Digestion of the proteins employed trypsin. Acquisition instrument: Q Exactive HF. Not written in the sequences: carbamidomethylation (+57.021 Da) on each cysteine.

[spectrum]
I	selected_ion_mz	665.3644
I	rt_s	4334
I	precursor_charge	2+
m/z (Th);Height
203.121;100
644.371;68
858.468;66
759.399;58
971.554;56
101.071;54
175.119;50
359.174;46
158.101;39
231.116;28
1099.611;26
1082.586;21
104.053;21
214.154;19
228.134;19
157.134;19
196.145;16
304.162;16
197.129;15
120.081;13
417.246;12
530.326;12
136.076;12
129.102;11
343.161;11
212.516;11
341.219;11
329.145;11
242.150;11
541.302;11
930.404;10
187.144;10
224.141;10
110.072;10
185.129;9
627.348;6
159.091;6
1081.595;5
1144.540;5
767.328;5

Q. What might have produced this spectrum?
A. MVQLVDNLIER, 99%

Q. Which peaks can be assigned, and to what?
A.
y_1 175.12
y_2 304.16
y_3 417.25
y_4 530.33
y_5 644.37
y_6 759.40
y_7 858.47
y_8 971.55
y_9 1099.61
b_2 231.12
b_3 359.17
y_5-17 627.35
y_9-18 1081.60
y_9-17 1082.59
y_9-18(2+) 541.30
a_2 203.12
internal-QL-28 214.15
internal-VQ 228.13
internal-QL 242.15
internal-VDN 329.15
internal-VQL 341.22
internal-DNL 343.16
imm(Q) 101.07
imm(M) 104.05

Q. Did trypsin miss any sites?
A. None.

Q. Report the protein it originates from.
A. histidine kinase (SAMN04488557_1678, A0A1I7NDN2, Hyphomicrobium facile), residues 13 to 23.

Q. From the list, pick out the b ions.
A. b2 and b3.